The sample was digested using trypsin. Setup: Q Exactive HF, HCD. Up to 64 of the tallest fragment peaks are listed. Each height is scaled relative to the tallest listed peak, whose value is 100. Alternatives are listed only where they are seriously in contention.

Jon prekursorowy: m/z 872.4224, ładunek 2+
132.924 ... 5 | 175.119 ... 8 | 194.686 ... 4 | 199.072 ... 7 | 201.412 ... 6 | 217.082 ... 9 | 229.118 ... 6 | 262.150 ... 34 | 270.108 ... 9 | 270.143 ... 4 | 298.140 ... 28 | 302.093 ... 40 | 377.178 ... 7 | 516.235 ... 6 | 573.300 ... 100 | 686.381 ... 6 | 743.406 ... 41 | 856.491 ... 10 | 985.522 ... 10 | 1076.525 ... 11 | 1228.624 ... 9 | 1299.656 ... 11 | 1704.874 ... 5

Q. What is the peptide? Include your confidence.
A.
1. DTVEANEELGLPVDSR, probability 0.99

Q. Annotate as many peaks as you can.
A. 175.119 (y1 +R); 262.150 (y2 +S); 377.178 (y3 +D); 573.300 (y5 +PV); 686.381 (y6 +L); 743.406 (y7 +G); 856.491 (y8 +L); 985.522 (y9 +E); 1228.624 (y11 +NE); 1299.656 (y12 +A); 217.082 (b2 +DT); 516.235 (b5 +VEA); 199.072 (b2-18); 298.140 (b3-18); 229.118 (int(VE))

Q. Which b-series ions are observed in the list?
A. b2 and b5.